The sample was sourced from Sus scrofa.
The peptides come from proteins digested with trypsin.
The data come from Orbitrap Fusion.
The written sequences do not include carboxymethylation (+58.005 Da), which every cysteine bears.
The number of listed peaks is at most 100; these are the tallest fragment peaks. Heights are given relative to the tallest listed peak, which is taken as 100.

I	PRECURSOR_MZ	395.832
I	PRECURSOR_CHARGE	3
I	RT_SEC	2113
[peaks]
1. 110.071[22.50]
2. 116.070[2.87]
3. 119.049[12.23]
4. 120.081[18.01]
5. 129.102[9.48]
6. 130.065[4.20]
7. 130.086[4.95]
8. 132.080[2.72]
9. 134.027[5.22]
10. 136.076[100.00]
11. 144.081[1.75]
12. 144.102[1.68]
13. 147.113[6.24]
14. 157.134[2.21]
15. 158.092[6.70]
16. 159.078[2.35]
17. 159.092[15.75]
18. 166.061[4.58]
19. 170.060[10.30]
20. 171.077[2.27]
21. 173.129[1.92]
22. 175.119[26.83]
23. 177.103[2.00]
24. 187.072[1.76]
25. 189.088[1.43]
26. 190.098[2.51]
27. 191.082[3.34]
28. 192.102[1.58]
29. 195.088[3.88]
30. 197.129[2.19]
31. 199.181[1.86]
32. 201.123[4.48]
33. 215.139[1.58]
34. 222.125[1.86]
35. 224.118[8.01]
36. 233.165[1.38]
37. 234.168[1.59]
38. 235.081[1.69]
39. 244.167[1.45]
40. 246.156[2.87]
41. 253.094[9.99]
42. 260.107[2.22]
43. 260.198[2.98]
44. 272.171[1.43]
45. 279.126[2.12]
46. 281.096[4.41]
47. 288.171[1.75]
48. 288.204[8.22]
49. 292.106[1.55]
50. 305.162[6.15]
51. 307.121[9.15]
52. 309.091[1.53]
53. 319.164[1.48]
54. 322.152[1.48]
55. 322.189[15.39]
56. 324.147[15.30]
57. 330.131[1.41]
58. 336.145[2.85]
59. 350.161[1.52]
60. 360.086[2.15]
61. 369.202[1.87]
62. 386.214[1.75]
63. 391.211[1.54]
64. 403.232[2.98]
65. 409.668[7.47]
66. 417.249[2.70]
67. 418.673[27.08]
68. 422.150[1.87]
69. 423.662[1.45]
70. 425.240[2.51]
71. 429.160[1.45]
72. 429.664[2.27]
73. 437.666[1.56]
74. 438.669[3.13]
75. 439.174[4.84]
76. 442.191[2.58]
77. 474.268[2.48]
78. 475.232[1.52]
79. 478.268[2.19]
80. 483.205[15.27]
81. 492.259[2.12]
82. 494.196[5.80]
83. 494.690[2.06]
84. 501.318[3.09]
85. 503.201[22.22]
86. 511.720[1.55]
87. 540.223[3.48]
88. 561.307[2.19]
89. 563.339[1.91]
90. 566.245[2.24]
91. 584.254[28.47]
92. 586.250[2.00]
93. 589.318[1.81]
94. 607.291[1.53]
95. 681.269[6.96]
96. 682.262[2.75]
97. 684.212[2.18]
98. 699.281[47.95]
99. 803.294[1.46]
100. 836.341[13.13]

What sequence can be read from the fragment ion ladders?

At charge 3+, a precursor m/z of 395.832 gives a neutral mass of 1184.474 Da.

The y ions, taken from the C-terminus, build up from water plus a proton (19.018):
y1 175.119: +156.101 = R
y2 322.189: +147.070 = F
y3 483.205: +161.016 = C(+58.01)
y4 584.254: +101.049 = T
y5 699.281: +115.027 = D
y6 836.341: +137.060 = H
End of the y ladder to MH+: 349.14 = a gap that may be W + Y (this step gives no order)

So far the sequence reads [gap 349.14]HDTCFR, with masses in place of the unread parts.

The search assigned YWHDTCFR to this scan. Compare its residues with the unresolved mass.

349.14 Da is YW, whose residues add up to 349.143.
The whole peptide comes to 1184.471 Da, against 1184.474 measured.

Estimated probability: 0.99
Peaks accounted for: {"Imm-H": 110.071, "Imm-F": 120.081, "Imm-Y": 136.076, "y1-NH3+": 158.092, "Imm-W": 159.092, "y1+": 175.119, "internal-HD": 253.094, "internal-CF-CO": 281.096, "y2-NH3+": 305.162, "internal-CF": 309.091, "y2+": 322.189, "internal-WH": 324.147, "y6-H2O++": 409.668, "y6++": 418.673, "internal-WHD": 439.174, "y3+": 483.205, "y7-NH3++": 503.201, "y7++": 511.720, "internal-WHDT": 540.223, "y4-H2O+": 566.245, "y4+": 584.254, "y5-H2O+": 681.269, "y5+": 699.281, "y6+": 836.341}